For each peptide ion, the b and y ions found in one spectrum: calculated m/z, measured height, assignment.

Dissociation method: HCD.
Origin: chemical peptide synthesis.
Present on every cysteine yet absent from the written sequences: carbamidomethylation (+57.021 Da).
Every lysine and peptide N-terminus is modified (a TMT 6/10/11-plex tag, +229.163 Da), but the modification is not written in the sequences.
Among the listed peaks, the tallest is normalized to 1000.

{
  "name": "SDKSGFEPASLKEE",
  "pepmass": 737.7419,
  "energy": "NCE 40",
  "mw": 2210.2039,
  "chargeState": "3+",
  "mz_array": [148.060, 317.202, 395.247, 432.229, 438.763, 467.274, 501.787, 540.808, 605.329, 634.361, 653.856, 689.374, 732.890, 747.445, 834.477, 890.498, 905.514, 933.541, 948.012, 1002.567, 1080.609, 1209.652, 1422.731],
  "intensity_array": [30, 160, 40, 1000, 30, 90, 20, 160, 320, 190, 90, 100, 80, 80, 160, 240, 60, 20, 40, 290, 20, 40, 20],
  "label": ["y1", "b1", "b3++", "b2", "b4++", "b5++", "y7++", "b6++", "b7++", "y3", "b8++", "b9++", "b10++", "y4", "y5", "y12++", "y6", "b5", "y13++", "y7", "b6", "b7", "y11"]
}

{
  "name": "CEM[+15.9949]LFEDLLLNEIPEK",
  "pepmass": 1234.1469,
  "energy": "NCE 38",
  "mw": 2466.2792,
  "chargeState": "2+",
  "mz_array": [376.276, 390.201, 505.318, 519.243, 602.371, 666.279, 715.455, 779.363, 844.498, 926.431, 958.541, 1055.474, 1071.625, 1170.501, 1283.585, 1297.793, 1396.669],
  "intensity_array": [280, 100, 30, 140, 1000, 60, 100, 60, 40, 50, 70, 30, 30, 90, 30, 20, 30],
  "label": ["y1", "b1", "y2", "b2", "y3", "b3", "y4", "b4", "y5", "b5", "y6", "b6", "y7", "b7", "b8", "y9", "b9"]
}

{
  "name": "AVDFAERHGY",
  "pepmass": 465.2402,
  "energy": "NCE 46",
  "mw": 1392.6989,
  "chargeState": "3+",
  "mz_array": [182.081, 239.103, 301.207, 376.162, 400.276, 509.780, 515.303, 532.263, 661.305, 662.371, 732.342, 733.408, 862.451],
  "intensity_array": [140, 30, 580, 120, 320, 20, 1000, 70, 90, 100, 100, 50, 40],
  "label": ["y1", "y2", "b1", "y3", "b2", "b7++", "b3", "y4", "y5", "b4", "y6", "b5", "b6"]
}

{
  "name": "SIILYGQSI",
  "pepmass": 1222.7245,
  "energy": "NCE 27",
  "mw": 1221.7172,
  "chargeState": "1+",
  "mz_array": [317.202, 347.193, 430.286, 543.370, 567.277, 656.454, 680.361, 793.445, 819.518, 876.539, 906.529, 1004.598, 1091.630],
  "intensity_array": [70, 10, 320, 690, 30, 1000, 30, 30, 860, 280, 10, 520, 290],
  "label": ["b1", "y3", "b2", "b3", "y5", "b4", "y6", "y7", "b5", "b6", "y8", "b7", "b8"]
}

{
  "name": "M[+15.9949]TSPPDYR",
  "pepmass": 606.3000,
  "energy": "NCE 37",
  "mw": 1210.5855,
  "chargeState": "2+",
  "mz_array": [175.119, 338.182, 377.206, 478.253, 565.285, 647.315, 734.347, 835.394, 874.418],
  "intensity_array": [90, 1000, 20, 20, 60, 40, 110, 40, 80],
  "label": ["y1", "y2", "b1", "b2", "b3", "y5", "y6", "y7", "b6"]
}

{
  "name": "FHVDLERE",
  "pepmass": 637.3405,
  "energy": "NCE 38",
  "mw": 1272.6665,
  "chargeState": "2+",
  "mz_array": [148.060, 304.162, 364.700, 377.239, 421.242, 449.225, 485.763, 514.298, 546.288, 563.814, 613.366, 661.315, 728.393, 760.384, 841.477, 897.442, 970.520],
  "intensity_array": [30, 330, 560, 350, 110, 100, 70, 460, 1000, 140, 180, 190, 790, 190, 80, 380, 140],
  "label": ["y1", "y2", "b4++", "b1", "b5++", "y7++", "b6++", "b2", "y4", "b7++", "b3", "y5", "b4", "y6", "b5", "y7", "b6"]
}

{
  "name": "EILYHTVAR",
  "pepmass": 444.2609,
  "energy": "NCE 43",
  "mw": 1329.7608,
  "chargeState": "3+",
  "mz_array": [175.119, 246.156, 292.169, 345.224, 359.213, 446.272, 472.297, 583.331, 585.381, 746.394, 748.444, 859.478],
  "intensity_array": [347, 82, 61, 112, 1000, 377, 877, 122, 479, 31, 71, 20],
  "label": ["y1", "y2", "y5++", "y3", "b1", "y4", "b2", "y5", "b3", "y6", "b4", "y7"]
}

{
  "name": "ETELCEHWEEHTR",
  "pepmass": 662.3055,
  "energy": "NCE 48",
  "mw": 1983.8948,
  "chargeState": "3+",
  "mz_array": [175.119, 276.167, 359.213, 413.226, 460.260, 542.268, 564.763, 589.303, 671.311, 702.387, 857.390, 862.418, 991.460, 994.449],
  "intensity_array": [380, 120, 380, 180, 310, 110, 20, 1000, 120, 270, 110, 110, 60, 20],
  "label": ["y1", "y2", "b1", "y3", "b2", "y4", "b7++", "b3", "y5", "b4", "y6", "b5", "b6", "y7"]
}

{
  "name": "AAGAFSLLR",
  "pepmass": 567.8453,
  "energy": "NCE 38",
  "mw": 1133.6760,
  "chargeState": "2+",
  "mz_array": [175.119, 288.203, 301.207, 372.244, 429.266, 488.319, 500.303, 635.388, 647.371, 706.425, 734.403, 763.446, 834.483, 847.488, 960.572],
  "intensity_array": [1000, 60, 300, 140, 100, 40, 300, 30, 280, 60, 540, 120, 210, 310, 120],
  "label": ["y1", "y2", "b1", "b2", "b3", "y4", "b4", "y5", "b5", "y6", "b6", "y7", "y8", "b7", "b8"]
}

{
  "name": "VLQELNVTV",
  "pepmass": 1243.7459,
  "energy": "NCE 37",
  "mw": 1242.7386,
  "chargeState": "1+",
  "mz_array": [219.134, 329.239, 442.323, 570.381, 699.424, 812.508, 926.551, 1025.619, 1126.667],
  "intensity_array": [20, 960, 690, 750, 1000, 400, 500, 50, 20],
  "label": ["y2", "b1", "b2", "b3", "b4", "b5", "b6", "b7", "b8"]
}

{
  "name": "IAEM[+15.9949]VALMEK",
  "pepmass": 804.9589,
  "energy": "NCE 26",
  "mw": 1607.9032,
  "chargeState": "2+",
  "mz_array": [343.254, 376.276, 414.291, 505.318, 543.334, 636.359, 690.369, 749.443, 789.438, 820.480, 860.475, 919.548, 973.559, 1066.584, 1104.599, 1195.626, 1233.642, 1266.663],
  "intensity_array": [840, 1000, 390, 390, 520, 390, 260, 480, 300, 700, 290, 320, 340, 130, 160, 170, 360, 420],
  "label": ["b1", "y1", "b2", "y2", "b3", "y3", "b4", "y4", "b5", "y5", "b6", "y6", "b7", "y7", "b8", "y8", "b9", "y9"]
}

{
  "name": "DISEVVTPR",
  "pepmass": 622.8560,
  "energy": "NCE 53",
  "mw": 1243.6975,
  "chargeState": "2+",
  "mz_array": [175.119, 272.172, 345.197, 373.219, 458.281, 472.288, 545.313, 571.356, 674.356, 773.424, 787.431, 900.515],
  "intensity_array": [440, 340, 990, 30, 370, 30, 550, 40, 1000, 130, 40, 60],
  "label": ["y1", "y2", "b1", "y3", "b2", "y4", "b3", "y5", "b4", "b5", "y7", "y8"]
}

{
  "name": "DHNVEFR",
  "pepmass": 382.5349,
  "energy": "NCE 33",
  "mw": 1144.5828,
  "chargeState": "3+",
  "mz_array": [175.119, 241.632, 275.653, 298.653, 322.187, 345.197, 348.187, 401.204, 412.709, 451.230, 482.256, 550.298, 596.299, 664.341],
  "intensity_array": [300, 650, 10, 570, 870, 1000, 40, 50, 20, 530, 700, 280, 90, 220],
  "label": ["y1", "b2++", "y4++", "b3++", "y2", "b1", "b4++", "y6++", "b5++", "y3", "b2", "y4", "b3", "y5"]
}

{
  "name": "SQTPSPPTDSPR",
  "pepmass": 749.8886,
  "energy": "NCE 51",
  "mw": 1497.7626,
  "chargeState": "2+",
  "mz_array": [175.119, 272.172, 317.202, 336.669, 359.204, 385.196, 445.261, 474.231, 546.308, 575.278, 643.361, 672.331, 730.393, 769.384, 856.416, 953.469],
  "intensity_array": [1000, 440, 880, 10, 950, 20, 840, 60, 580, 30, 30, 90, 220, 140, 30, 70],
  "label": ["y1", "y2", "b1", "y6++", "y3", "y7++", "b2", "y4", "b3", "y5", "b4", "y6", "b5", "y7", "y8", "y9"]
}